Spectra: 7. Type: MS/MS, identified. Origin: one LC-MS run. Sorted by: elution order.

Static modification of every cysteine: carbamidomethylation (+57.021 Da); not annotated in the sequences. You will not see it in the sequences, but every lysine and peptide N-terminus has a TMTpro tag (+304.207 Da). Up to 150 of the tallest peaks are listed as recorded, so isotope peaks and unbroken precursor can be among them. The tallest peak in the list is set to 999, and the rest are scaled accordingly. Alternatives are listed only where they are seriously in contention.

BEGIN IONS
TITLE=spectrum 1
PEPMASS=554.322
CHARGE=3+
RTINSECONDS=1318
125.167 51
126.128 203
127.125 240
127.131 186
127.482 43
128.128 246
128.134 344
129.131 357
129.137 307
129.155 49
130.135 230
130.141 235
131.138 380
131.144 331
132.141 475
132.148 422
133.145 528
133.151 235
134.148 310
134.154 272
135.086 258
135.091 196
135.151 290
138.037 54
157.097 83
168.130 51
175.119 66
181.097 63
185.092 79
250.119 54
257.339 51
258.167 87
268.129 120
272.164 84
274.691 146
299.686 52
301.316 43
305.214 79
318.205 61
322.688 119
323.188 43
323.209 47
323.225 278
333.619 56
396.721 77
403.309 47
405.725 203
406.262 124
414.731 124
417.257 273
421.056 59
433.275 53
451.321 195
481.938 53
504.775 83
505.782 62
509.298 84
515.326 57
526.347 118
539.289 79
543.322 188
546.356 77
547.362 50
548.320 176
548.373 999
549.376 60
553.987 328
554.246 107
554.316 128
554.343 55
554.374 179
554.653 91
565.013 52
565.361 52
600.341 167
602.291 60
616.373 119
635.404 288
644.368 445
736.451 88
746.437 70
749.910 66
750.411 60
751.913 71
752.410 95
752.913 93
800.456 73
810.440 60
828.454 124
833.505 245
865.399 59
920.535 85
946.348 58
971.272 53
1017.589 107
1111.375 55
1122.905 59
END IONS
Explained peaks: 126.128: tag reporter, 127.125: tag reporter, 127.131: tag reporter, 128.128: tag reporter, 128.134: tag reporter, 129.131: tag reporter, 129.137: tag reporter, 130.135: tag reporter, 130.141: tag reporter, 131.138: tag reporter, 131.144: tag reporter, 132.141: tag reporter, 132.148: tag reporter, 133.145: tag reporter, 133.151: tag reporter, 134.148: tag reporter, 134.154: tag reporter, 135.151: tag reporter, 157.097: internal PS-CO, 185.092: internal PS, 272.164: b2(2+), 274.691: y2(2+), 305.214: intact tag, 318.205: y3(2+), 322.688: b3(2+), 323.188: b3(2+) M+1, 405.725: b5-H2O(2+), 406.262: b1, 414.731: b5(2+), 417.257: y5(2+), 451.321: y1, 504.775: b7-H2O(2+), 509.298: y7(2+), 515.326: a2, 543.322: b2, 548.320: precursor-H2O(3+), 548.373: y2, 549.376: y2 M+1, 616.373: a3, 635.404: y3, 644.368: b3, 736.451: y4, 800.456: a5, 810.440: b5-H2O, 828.454: b5, 833.505: y5, 920.535: y6, 1017.589: y7
Putative peptide: THTPSPTSPK
Confidence: 99%
Not ruled out: none in contention
Backbone bonds with an ion: 9 of 9

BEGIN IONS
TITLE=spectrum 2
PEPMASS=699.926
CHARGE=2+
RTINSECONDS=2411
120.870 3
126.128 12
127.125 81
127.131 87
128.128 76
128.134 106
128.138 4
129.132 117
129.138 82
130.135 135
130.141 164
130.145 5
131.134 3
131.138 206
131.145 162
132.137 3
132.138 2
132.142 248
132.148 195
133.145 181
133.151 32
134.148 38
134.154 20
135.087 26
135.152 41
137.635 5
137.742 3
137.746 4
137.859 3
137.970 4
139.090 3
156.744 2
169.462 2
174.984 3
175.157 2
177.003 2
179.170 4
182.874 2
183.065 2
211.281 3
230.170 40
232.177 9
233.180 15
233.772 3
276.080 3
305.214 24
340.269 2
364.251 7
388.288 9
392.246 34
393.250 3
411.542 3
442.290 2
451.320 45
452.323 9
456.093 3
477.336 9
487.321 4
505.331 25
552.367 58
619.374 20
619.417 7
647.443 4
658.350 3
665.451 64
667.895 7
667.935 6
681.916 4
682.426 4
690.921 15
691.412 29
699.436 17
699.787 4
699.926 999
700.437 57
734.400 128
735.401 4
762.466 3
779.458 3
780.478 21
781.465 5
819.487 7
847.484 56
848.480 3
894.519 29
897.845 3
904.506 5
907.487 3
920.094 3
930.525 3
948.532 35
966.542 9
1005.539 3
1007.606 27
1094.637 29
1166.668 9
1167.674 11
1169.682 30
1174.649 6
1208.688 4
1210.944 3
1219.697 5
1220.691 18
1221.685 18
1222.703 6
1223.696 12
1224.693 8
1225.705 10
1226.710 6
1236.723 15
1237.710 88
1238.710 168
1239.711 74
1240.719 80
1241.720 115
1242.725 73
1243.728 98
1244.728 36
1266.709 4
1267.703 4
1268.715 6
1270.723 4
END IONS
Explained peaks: 126.128: tag reporter, 127.125: tag reporter, 127.131: tag reporter, 128.128: tag reporter, 128.134: tag reporter, 128.138: tag reporter, 129.132: tag reporter, 129.138: tag reporter, 130.135: tag reporter, 130.141: tag reporter, 130.145: tag reporter, 131.134: tag reporter, 131.138: tag reporter, 131.145: tag reporter, 132.137: tag reporter, 132.138: tag reporter, 132.142: tag reporter, 132.148: tag reporter, 133.145: tag reporter, 133.151: tag reporter, 134.148: tag reporter, 134.154: tag reporter, 135.152: tag reporter, 305.214: intact tag, 364.251: a1, 392.246: b1, 393.250: b1 M+1, 451.320: y1, 452.323: y1 M+1, 477.336: a2, 487.321: b2-H2O, 505.331: b2, 552.367: y2, 619.374: b3, 647.443: y3-H2O, 665.451: y3, 690.921: precursor-H2O(2+), 691.412: precursor-NH3(2+), 699.926: precursor(2+), 734.400: b4, 735.401: b4 M+1, 762.466: y4-H2O, 780.478: y4, 819.487: a5, 847.484: b5, 848.480: b5 M+1, 894.519: y5, 930.525: b6-H2O, 948.532: b6, 1007.606: y6
Putative peptide: SLNDITK
Confidence: 99%
Not ruled out: none in contention
Backbone bonds with an ion: 6 of 6

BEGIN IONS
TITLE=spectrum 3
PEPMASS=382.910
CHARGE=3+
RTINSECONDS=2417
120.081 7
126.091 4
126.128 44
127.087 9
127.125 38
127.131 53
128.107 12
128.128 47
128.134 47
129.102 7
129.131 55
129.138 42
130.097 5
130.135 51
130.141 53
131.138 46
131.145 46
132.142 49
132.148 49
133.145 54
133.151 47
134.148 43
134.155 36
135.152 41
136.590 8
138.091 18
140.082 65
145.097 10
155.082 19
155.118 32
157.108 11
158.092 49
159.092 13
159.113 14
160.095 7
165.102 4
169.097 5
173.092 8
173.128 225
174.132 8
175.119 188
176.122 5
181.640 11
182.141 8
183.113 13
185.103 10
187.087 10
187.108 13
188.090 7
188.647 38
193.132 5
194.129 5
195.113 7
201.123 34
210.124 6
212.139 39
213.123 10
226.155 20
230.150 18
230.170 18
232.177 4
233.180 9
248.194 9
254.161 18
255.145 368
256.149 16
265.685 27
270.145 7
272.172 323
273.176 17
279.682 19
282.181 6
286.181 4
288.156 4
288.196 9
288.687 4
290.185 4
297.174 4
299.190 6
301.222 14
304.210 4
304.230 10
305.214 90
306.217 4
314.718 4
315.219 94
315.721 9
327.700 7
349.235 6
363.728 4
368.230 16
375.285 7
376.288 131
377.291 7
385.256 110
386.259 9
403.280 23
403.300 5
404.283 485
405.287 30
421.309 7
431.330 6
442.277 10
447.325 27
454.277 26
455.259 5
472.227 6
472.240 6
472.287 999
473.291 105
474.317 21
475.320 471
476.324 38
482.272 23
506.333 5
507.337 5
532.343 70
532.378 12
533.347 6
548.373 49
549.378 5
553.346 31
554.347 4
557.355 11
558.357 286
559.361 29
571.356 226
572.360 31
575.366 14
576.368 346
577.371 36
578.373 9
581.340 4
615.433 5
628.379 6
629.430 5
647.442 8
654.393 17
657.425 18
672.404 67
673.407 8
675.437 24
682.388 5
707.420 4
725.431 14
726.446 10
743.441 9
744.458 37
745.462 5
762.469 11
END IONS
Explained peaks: 126.128: tag reporter, 127.125: tag reporter, 127.131: tag reporter, 128.128: tag reporter, 128.134: tag reporter, 129.131: tag reporter, 129.138: tag reporter, 130.135: tag reporter, 130.141: tag reporter, 131.138: tag reporter, 131.145: tag reporter, 132.142: tag reporter, 132.148: tag reporter, 133.145: tag reporter, 133.151: tag reporter, 134.148: tag reporter, 134.155: tag reporter, 135.152: tag reporter, 136.590: y2(2+), 145.097: internal AT-CO, 155.082: internal AT-H2O, 157.108: y1-H2O, 158.092: y1-NH3, 159.113: internal VS-CO, 169.097: internal VS-H2O, 173.092: internal AT, 173.128: internal TV-CO, 174.132: internal TV-CO M+1, 175.119: y1, 176.122: y1 M+1, 183.113: internal TV-H2O, 187.108: internal VS, 193.132: y3(2+), 201.123: internal TV, 254.161: y2-H2O, 255.145: y2-NH3, 256.149: y2-NH3 M+1, 270.145: internal TVS-H2O, 272.172: y2, 273.176: y2 M+1, 286.181: y5(2+), 288.156: internal TVS, 305.214: intact tag, 306.217: intact tag M+1, 327.700: y6-H2O(2+), 368.230: y3-NH3, 376.288: a1, 377.291: a1 M+1, 385.256: y3, 386.259: y3 M+1, 404.283: b1, 405.287: b1 M+1, 447.325: a2, 454.277: y4-H2O, 455.259: y4-NH3, 472.287: y4, 473.291: y4 M+1, 475.320: b2, 476.324: b2 M+1, 548.373: a3, 549.378: a3 M+1, 553.346: y5-H2O, 554.347: y5-H2O M+1, 558.357: b3-H2O, 559.361: b3-H2O M+1, 571.356: y5, 572.360: y5 M+1, 576.368: b3, 577.371: b3 M+1, 578.373: b3 M+2, 647.442: a4, 654.393: y6-H2O, 657.425: b4-H2O, 672.404: y6, 673.407: y6 M+1, 675.437: b4, 725.431: y7-H2O, 743.441: y7, 744.458: b5-H2O, 745.462: b5-H2O M+1, 762.469: b5
Putative peptide: VATVSLPR
Confidence: 99%
Not ruled out: none in contention
Backbone bonds with an ion: 7 of 7

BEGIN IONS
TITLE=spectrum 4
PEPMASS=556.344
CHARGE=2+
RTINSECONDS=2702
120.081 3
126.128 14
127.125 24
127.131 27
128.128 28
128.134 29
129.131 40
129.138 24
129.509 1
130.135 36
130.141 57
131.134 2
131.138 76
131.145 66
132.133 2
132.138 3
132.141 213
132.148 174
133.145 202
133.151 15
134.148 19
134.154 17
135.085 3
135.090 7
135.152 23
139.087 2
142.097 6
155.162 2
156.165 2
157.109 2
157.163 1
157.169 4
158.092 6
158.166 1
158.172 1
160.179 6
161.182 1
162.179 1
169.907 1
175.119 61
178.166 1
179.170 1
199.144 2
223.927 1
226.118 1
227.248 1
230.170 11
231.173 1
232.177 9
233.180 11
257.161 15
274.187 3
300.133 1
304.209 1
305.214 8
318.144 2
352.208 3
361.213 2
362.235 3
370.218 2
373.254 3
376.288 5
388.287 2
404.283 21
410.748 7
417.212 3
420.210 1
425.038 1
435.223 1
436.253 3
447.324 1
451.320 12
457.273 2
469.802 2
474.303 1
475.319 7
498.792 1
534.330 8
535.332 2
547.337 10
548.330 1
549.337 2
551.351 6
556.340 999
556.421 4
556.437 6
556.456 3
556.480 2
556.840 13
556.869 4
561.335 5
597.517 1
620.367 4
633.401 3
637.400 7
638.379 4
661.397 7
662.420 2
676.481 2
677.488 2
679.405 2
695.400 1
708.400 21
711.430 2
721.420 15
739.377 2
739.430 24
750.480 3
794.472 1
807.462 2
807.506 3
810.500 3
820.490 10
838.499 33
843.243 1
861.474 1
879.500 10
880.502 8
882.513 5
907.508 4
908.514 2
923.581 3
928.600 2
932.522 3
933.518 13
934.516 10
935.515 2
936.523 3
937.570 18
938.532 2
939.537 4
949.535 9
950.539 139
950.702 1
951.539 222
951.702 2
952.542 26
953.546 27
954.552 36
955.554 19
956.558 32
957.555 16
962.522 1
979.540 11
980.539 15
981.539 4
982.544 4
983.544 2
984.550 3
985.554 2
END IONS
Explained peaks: 120.081: Imm-F, 126.128: tag reporter, 127.125: tag reporter, 127.131: tag reporter, 128.128: tag reporter, 128.134: tag reporter, 129.131: tag reporter, 129.138: tag reporter, 130.135: tag reporter, 130.141: tag reporter, 131.134: tag reporter, 131.138: tag reporter, 131.145: tag reporter, 132.138: tag reporter, 132.141: tag reporter, 132.148: tag reporter, 133.145: tag reporter, 133.151: tag reporter, 134.148: tag reporter, 134.154: tag reporter, 135.152: tag reporter, 157.109: y1-H2O, 158.092: y1-NH3, 175.119: y1, 257.161: y2-NH3, 274.187: y2, 305.214: intact tag, 373.254: y3, 376.288: a1, 404.283: b1, 435.223: internal FSTV, 457.273: y4-NH3, 474.303: y4, 547.337: precursor-H2O(2+), 551.351: b2, 556.340: precursor(2+), 561.335: y5, 620.367: b3-H2O, 638.379: b3, 708.400: y6, 721.420: b4-H2O, 739.430: b4, 810.500: a5, 820.490: b5-H2O, 838.499: b5, 937.570: b6
Putative peptide: VFSTVVR
Confidence: 99%
Not ruled out: none in contention
Backbone bonds with an ion: 6 of 6

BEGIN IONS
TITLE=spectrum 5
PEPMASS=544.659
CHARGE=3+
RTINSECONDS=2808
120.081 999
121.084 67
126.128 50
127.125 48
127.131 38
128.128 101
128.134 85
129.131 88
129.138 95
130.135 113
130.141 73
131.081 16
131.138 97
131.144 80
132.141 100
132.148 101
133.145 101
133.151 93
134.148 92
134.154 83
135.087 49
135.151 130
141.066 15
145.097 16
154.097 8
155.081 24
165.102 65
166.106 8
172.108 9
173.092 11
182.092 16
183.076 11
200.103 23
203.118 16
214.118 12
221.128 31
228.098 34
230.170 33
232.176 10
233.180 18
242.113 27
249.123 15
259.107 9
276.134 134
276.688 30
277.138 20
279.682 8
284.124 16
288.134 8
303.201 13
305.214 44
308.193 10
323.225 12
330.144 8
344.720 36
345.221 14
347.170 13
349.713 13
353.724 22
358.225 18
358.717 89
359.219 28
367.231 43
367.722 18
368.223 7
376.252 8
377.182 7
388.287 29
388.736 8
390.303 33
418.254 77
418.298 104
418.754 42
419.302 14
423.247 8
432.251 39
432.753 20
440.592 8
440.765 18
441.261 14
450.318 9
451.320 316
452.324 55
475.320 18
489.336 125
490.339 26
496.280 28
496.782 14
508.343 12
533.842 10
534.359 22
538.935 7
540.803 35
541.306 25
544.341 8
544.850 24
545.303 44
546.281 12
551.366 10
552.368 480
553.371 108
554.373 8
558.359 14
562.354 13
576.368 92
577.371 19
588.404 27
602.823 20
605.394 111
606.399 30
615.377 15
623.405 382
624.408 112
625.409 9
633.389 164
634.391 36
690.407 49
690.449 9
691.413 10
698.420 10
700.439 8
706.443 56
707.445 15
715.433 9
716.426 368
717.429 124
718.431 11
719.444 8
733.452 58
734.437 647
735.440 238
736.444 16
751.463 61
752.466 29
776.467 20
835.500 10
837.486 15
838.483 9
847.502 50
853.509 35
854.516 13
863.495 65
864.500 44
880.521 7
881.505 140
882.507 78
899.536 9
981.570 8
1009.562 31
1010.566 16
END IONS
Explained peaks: 120.081: Imm-F, 121.084: Imm-F M+1, 126.128: tag reporter, 127.125: tag reporter, 127.131: tag reporter, 128.128: tag reporter, 128.134: tag reporter, 129.131: tag reporter, 129.138: tag reporter, 130.135: tag reporter, 130.141: tag reporter, 131.138: tag reporter, 131.144: tag reporter, 132.141: tag reporter, 132.148: tag reporter, 133.145: tag reporter, 133.151: tag reporter, 134.148: tag reporter, 134.154: tag reporter, 135.151: tag reporter, 145.097: internal AT-CO, 155.081: internal AT-H2O, 172.108: internal QA-CO, 173.092: internal AT, 200.103: internal QA, 221.128: internal TF-CO, 249.123: internal TF, 276.134: internal FQ, 276.688: y2(2+), 277.138: internal FQ M+1, 303.201: y3-H2O(2+), 305.214: intact tag, 347.170: internal FQA, 367.231: y4-H2O(2+), 367.722: y4-NH3(2+), 368.223: y4-NH3(2+) M+1, 377.182: internal TFQ, 390.303: a1, 418.298: b1, 419.302: b1 M+1, 440.765: y5-H2O(2+), 451.320: y1, 452.324: y1 M+1, 489.336: b2, 490.339: b2 M+1, 534.359: y2-H2O, 552.368: y2, 553.371: y2 M+1, 554.373: y2 M+2, 558.359: b3-H2O, 576.368: b3, 577.371: b3 M+1, 605.394: y3-H2O, 606.399: y3-H2O M+1, 615.377: b4-H2O, 623.405: y3, 624.408: y3 M+1, 625.409: y3 M+2, 633.389: b4, 634.391: b4 M+1, 706.443: a5, 707.445: a5 M+1, 716.426: b5-H2O, 717.429: b5-H2O M+1, 718.431: b5-H2O M+2, 733.452: y4-H2O, 734.437: b5, 735.440: b5 M+1, 736.444: b5 M+2, 751.463: y4, 752.466: y4 M+1, 853.509: a6, 854.516: a6 M+1, 863.495: b6-H2O, 864.500: b6-H2O M+1, 880.521: y5-H2O, 881.505: b6, 882.507: b6 M+1, 981.570: y6-H2O, 1009.562: b7, 1010.566: b7 M+1
Putative peptide: IASGTFQATK
Confidence: 99%
Not ruled out: none in contention
Backbone bonds with an ion: 9 of 9

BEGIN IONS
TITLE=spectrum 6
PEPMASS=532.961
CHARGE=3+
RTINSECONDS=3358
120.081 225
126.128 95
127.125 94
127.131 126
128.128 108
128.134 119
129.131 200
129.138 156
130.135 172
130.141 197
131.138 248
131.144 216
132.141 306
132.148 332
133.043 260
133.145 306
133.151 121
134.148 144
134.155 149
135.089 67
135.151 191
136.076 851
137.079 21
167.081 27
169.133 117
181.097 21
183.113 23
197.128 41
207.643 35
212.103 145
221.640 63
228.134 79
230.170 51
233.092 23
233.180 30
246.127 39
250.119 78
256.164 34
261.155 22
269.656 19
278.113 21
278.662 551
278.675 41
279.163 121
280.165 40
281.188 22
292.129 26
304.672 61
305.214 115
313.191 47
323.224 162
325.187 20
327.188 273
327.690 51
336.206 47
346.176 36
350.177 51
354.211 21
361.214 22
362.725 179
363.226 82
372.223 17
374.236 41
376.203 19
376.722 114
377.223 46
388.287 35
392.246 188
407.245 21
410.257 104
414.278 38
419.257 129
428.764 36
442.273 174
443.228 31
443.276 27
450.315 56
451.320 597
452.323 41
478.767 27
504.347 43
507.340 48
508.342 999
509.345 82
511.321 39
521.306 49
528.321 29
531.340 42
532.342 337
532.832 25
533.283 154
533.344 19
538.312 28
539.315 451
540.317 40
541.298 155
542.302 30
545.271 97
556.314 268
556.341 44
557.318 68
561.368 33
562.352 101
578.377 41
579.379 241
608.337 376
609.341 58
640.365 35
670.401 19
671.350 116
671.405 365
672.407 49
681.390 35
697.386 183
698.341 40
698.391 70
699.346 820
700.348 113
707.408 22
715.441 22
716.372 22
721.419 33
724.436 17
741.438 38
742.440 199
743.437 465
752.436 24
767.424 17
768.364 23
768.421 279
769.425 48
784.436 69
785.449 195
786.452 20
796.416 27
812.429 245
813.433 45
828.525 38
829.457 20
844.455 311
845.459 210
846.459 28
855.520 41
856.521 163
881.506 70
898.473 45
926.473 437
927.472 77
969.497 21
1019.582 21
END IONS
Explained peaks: 120.081: Imm-F, 126.128: tag reporter, 127.125: tag reporter, 127.131: tag reporter, 128.128: tag reporter, 128.134: tag reporter, 129.131: tag reporter, 129.138: tag reporter, 130.135: tag reporter, 130.141: tag reporter, 131.138: tag reporter, 131.144: tag reporter, 132.141: tag reporter, 132.148: tag reporter, 133.043: Imm-C(cam), 133.145: tag reporter, 133.151: tag reporter, 134.148: tag reporter, 134.155: tag reporter, 135.151: tag reporter, 136.076: Imm-Y, 137.079: Imm-Y M+1, 228.134: internal LN, 250.119: internal NY-CO, 278.113: internal NY, 305.214: intact tag, 336.206: y3(2+), 392.246: b1, 451.320: y1, 452.323: y1 M+1, 508.342: y2, 509.345: y2 M+1, 511.321: a2, 521.306: b2-H2O, 539.315: b2, 540.317: b2 M+1, 671.350: a3, 671.405: y3, 672.407: y3 M+1, 699.346: b3, 700.348: b3 M+1, 768.421: y4-NH3, 769.425: y4-NH3 M+1, 784.436: a4, 785.449: y4, 786.452: y4 M+1, 812.429: b4, 813.433: b4 M+1, 881.506: y5-NH3, 898.473: a5, 926.473: b5, 927.472: b5 M+1
Putative peptide: SFCLNYGK
Confidence: 99%
Not ruled out: none in contention
Backbone bonds with an ion: 7 of 7

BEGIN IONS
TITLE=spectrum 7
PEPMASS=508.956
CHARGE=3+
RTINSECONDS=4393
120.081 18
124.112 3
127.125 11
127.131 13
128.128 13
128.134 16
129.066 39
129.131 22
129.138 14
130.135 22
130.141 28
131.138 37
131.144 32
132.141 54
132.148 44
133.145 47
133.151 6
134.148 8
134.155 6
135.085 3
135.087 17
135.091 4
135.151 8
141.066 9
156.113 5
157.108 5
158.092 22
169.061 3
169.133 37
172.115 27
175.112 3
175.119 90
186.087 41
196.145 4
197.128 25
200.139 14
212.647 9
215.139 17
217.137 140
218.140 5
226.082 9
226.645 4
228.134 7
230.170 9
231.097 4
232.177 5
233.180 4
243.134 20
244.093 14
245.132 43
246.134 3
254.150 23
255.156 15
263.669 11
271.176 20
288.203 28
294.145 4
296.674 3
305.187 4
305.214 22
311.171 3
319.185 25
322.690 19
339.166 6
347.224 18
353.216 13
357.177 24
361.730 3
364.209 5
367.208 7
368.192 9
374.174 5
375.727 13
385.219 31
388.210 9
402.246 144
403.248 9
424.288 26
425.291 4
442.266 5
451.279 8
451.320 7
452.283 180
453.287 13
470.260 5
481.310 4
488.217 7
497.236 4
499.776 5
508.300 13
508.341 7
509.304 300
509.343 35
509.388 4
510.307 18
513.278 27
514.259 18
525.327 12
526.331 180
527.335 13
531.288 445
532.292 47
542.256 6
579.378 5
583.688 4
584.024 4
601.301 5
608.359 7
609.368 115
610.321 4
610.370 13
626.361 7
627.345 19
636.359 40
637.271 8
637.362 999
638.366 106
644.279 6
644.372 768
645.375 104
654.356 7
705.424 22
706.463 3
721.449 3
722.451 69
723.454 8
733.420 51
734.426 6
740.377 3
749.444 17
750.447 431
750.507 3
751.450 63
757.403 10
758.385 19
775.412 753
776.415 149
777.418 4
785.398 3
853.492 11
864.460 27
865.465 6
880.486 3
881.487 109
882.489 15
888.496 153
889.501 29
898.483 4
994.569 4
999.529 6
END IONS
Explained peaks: 120.081: Imm-F, 127.125: tag reporter, 127.131: tag reporter, 128.128: tag reporter, 128.134: tag reporter, 129.131: tag reporter, 129.138: tag reporter, 130.135: tag reporter, 130.141: tag reporter, 131.138: tag reporter, 131.144: tag reporter, 132.141: tag reporter, 132.148: tag reporter, 133.145: tag reporter, 133.151: tag reporter, 134.148: tag reporter, 134.155: tag reporter, 135.151: tag reporter, 157.108: y1-H2O, 158.092: y1-NH3, 175.119: y1, 186.087: internal GQ, 200.139: internal NL-CO, 215.139: internal IE-CO, 217.137: internal IM-CO, 218.140: internal IM-CO M+1, 226.082: internal EN-H2O, 228.134: internal NL, 243.134: internal IE, 244.093: internal EN, 245.132: internal IM, 246.134: internal IM M+1, 271.176: y2-NH3, 288.203: y2, 305.214: intact tag, 322.690: y5(2+), 339.166: internal IEN-H2O, 357.177: internal IEN, 374.174: internal MIE, 385.219: y3-NH3, 388.210: y6(2+), 402.246: y3, 403.248: y3 M+1, 424.288: a1, 425.291: a1 M+1, 452.283: b1, 453.287: b1 M+1, 470.260: internal IENL, 481.310: a2, 488.217: internal MIEN, 499.776: y8-H2O(2+), 513.278: y4-H2O, 514.259: y4-NH3, 531.288: y4, 532.292: y4 M+1, 609.368: a3, 610.370: a3 M+1, 626.361: y5-H2O, 627.345: y5-NH3, 637.362: b3, 638.366: b3 M+1, 644.372: y5, 645.375: y5 M+1, 722.451: a4, 723.454: a4 M+1, 733.420: b4-NH3, 734.426: b4-NH3 M+1, 750.447: b4, 751.450: b4 M+1, 757.403: y6-H2O, 758.385: y6-NH3, 775.412: y6, 776.415: y6 M+1, 777.418: y6 M+2, 853.492: a5, 864.460: b5-NH3, 865.465: b5-NH3 M+1, 881.487: b5, 882.489: b5 M+1, 888.496: y7, 889.501: y7 M+1, 994.569: b6, 999.529: y8-NH3
Putative peptide: FGQIMIENLR
Confidence: 99%
Not ruled out: none in contention
Backbone bonds with an ion: 8 of 9

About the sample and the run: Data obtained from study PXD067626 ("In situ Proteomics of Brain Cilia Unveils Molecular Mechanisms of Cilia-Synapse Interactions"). This one is from Mus musculus. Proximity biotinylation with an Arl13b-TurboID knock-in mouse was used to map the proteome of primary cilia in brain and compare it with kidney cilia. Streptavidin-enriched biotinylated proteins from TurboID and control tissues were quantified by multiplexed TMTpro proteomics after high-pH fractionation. Sample details: extract: streptavidin-enriched biotinylated proteins; fraction: fraction 10. Peptides were generated by digestion with trypsin. Dissociation method: HCD.